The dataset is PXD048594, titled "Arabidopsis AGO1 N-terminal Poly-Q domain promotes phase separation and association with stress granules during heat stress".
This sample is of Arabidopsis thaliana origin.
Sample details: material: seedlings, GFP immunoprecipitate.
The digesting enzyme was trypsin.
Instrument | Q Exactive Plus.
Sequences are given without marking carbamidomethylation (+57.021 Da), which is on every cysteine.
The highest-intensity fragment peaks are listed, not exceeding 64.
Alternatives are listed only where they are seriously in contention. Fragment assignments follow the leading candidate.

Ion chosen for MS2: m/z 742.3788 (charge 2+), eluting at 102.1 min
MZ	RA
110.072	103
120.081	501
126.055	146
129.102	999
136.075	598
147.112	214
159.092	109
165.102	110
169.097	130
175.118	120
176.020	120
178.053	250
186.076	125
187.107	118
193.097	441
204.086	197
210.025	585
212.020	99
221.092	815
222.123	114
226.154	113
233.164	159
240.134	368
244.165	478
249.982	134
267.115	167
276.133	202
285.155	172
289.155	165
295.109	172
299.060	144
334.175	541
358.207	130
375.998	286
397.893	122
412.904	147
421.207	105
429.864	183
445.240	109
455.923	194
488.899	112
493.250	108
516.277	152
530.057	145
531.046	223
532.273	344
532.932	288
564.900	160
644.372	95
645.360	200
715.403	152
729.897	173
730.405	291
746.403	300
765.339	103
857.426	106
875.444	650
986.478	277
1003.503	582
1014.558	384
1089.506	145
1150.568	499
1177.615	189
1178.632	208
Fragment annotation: 147.112 = y1 +K, 244.165 = y2 +P, 358.207 = y3 +N, 445.240 = y4 +S, 532.273 = y5 +S, 645.360 = y6 +L, 746.403 = y7 +T, 875.444 = y8 +E, 1003.503 = y9 +Q, 1150.568 = y10 +F, 221.092 = b2 +GY, 334.175 = b3 +L, 129.102 = y1-H2O, 226.154 = y2-H2O, 986.478 = y9-NH3, 493.250 = y9-H2O^2, 193.097 = a2, 276.133 = int. FQ, 120.081 = immonium F, 136.075 = immonium Y
Proposed peptide: GYLFQETLSSNPK, 0.99
Formula: C67H102N16O22; Precursor mass error: +5.1 ppm; Intensity explained: 51%; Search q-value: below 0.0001; Order taken from the database: G1-Y2
Likely interfering peptide: EKYETNPALYGELAKGQSPK (3+, m/z 741.72): 421.207 = b3, 516.277 = y5, 644.372 = y6, 715.403 = y7, 765.339 = b6, 1014.558 = y10, 1177.615 = y11